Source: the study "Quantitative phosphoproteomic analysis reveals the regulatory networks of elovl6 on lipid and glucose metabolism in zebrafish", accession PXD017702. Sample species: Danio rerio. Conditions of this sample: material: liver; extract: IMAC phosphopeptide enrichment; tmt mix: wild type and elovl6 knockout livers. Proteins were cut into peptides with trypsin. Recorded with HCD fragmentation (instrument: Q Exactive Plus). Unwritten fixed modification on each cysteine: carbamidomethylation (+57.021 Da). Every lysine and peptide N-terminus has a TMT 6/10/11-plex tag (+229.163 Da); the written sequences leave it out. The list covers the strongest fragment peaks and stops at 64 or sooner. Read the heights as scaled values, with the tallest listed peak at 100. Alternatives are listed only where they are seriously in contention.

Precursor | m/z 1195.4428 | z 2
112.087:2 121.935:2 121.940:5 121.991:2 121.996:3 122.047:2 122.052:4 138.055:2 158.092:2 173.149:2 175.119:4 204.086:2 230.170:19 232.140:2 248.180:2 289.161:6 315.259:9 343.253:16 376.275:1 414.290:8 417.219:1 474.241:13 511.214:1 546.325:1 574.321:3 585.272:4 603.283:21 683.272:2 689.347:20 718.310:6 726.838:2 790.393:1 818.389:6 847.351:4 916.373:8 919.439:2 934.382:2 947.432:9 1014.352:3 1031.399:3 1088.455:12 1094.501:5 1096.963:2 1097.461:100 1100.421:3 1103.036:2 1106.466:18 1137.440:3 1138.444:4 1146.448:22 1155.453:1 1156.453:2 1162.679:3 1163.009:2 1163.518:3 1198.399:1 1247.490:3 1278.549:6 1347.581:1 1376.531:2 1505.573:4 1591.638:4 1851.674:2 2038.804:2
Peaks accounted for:
mz,ion
175.119,y1 +R
232.140,y2 +G
289.161,y3 +G
417.219,y4 +Q
474.241,y5 +G
603.283,y6 +E
718.310,y7 +D
847.351,y8 +E
1014.352,y9 +S(ph)
343.253,b1 +I
414.290,b2 +A
574.321,b3 +C
689.347,b4 +D
818.389,b5 +E
947.432,b6 +E
1094.501,b7 +F
1376.531,b9 +S(ph)D
158.092,y1-NH3
585.272,y6-H2O
916.373,y9-H3PO4
1031.399,y10-H3PO4
1198.399,y11-H3PO4
1163.518,b8-H3PO4
1278.549,b9-H3PO4
315.259,a1
546.325,a3
790.393,a5
919.439,a6
1146.448,precursor-H3PO4++
112.087,imm. R-NH3
230.170,whole tag
Hits:
1) IACDEEFS(ph)DS(ph)EDEGQGGR	99%
PTMs: phosphorylation on S8 and phosphorylation on S10 | Chemical formula: C86[13C]4H139N24[15N]O45P2S | Monoisotopic mass: 2388.8657 Da | Cleavages seen: 16 of 17 | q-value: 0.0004 | Protein: Histone deacetylase 1 (hdac1, A0A2R8QIW0) | Position in protein: 414-431 | Protein's organism: Danio rerio